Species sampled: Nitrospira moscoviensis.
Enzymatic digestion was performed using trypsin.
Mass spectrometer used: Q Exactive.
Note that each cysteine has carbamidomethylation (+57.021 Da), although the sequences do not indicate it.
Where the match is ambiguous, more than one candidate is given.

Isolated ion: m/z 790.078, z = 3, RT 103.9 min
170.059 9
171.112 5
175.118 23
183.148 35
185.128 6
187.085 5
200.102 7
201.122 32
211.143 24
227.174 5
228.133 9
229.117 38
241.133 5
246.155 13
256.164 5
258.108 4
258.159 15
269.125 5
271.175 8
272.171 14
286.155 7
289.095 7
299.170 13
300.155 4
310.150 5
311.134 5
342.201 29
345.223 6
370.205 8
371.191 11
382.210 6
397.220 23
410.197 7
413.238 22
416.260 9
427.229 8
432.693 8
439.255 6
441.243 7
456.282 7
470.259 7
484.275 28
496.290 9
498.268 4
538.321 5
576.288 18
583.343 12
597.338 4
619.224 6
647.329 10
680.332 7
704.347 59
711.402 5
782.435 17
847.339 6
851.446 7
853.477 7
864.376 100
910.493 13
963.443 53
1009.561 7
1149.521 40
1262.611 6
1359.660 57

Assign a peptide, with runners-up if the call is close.
DLLAAVQAAGVPIWVCGACAVAR (very strong)

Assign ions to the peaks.
ion	m/z
int AV	171.11
y1	175.12
int PI-28	183.15
int LA	185.13
int QA	200.10
a2	201.12
int PI	211.14
int LL	227.17
int VQ	228.13
b2	229.12
y2	246.16
int LAA	256.16
int WV-28	258.16
int WV	286.16
int CGA	289.10
int AVQ	299.17
b3	342.20
y3	345.22
int AAVQ	370.21
int PIW	397.22
b4	413.24
y4	416.26
y8^2+	432.69
a5	456.28
b5	484.28
int VPIW	496.29
y5	576.29
b6	583.34
y6	647.33
y12^2+	680.33
y7	704.35
b7	711.40
b8	782.44
b9	853.48
y8	864.38
b10	910.49
y9	963.44
b11	1009.56
y10	1149.52
y11	1262.61
y12	1359.66

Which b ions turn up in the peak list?
b2, b3, b4, b5, b6, b7, b8, b9, b10 and b11.

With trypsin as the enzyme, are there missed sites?
No missed sites.

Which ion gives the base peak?
The ion y8 gives the peak at m/z 864.376; it corresponds to the last 8 residues (CGACAVAR), charge 1+.